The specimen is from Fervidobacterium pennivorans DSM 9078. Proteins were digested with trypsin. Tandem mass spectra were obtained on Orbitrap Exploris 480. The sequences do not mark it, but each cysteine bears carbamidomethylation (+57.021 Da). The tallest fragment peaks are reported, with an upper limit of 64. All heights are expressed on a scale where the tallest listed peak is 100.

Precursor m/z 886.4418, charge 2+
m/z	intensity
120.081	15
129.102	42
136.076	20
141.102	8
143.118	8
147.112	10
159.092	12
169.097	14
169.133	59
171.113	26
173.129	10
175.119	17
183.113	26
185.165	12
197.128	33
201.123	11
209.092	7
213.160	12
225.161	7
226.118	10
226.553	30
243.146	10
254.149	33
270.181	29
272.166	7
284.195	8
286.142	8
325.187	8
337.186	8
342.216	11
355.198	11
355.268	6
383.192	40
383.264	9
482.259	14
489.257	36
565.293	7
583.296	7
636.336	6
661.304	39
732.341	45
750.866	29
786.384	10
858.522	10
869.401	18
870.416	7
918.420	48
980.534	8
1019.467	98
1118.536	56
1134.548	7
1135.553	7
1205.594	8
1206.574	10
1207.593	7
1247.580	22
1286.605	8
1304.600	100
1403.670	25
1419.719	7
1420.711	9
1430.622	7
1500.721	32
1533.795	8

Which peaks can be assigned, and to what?
175.119 y1 +R | 489.257 y3 +WQ | 661.304 y5 +GD | 732.341 y6 +A | 918.420 y7 +W | 1019.467 y8 +T | 1118.536 y9 +V | 1247.580 y10 +E | 1304.600 y11 +G | 1403.670 y12 +V | 1500.721 y13 +P | 750.866 y13^2+ | 786.384 y14^2+ +A | 201.123 b2 +LS | 183.113 b2-H2O | 254.149 b3-H2O | 636.336 b7-H2O | 173.129 a2 | 141.102 int AP-CO | 169.097 int AP | 169.133 int PV-CO | 197.128 int PV | 286.142 int VGE | 325.187 int APVG | 355.198 int SAPV | 383.192 int PVGE | 482.259 int PVGEV | 159.092 immonium W

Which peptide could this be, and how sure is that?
{"LSAPVGEVTWAGDWQR": "near certain, 99%"}
Looks chimeric with: VAVLVSSGM[Oxidation]GGFLTLAEQNEVMKEK (3+, m/z 885.12): 147.112 y1 | 171.113 b2 | 270.181 b3 | 383.264 b4 | 1134.548 y9 | 1419.719 y12